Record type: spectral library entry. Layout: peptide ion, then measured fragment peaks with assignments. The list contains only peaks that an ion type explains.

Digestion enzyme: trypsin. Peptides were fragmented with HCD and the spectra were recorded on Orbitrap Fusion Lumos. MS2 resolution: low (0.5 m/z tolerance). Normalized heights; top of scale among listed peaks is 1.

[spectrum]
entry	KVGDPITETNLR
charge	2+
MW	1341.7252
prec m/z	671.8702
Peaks
943.5 (I=1.000) [y8]
944.5 (I=0.442) [y8 13C]
1115.6 (I=0.400) [y10]
400.2 (I=0.339) [b4]
1116.6 (I=0.188) [y10 13C]
663.7 (I=0.183) [p-NH3++]
1214.7 (I=0.130) [y11]
733.5 (I=0.124) [y6]
1215.7 (I=0.105) [y11 13C]
401.3 (I=0.082) [b4 13C]
1058.6 (I=0.064) [y9]
472.5 (I=0.064) [y8++]
503.3 (I=0.058) [y4]
228.1 (I=0.058) [b2]
734.5 (I=0.056) [y6 13C]
926.5 (I=0.047) [y8-NH3]
610.5 (I=0.046) [b6]
372.3 (I=0.044) [a4]
384.2 (I=0.044) [y3-H2O]
288.3 (I=0.042) [y2]
632.3 (I=0.042) [y5]
175.1 (I=0.042) [y1]
211.2 (I=0.041) [b2-NH3]
383.2 (I=0.037) [b4-NH3]
285.2 (I=0.036) [b3]
210.3 (I=0.035) [b2-H2O]
846.5 (I=0.035) [y7]
Posterior probability: 0.99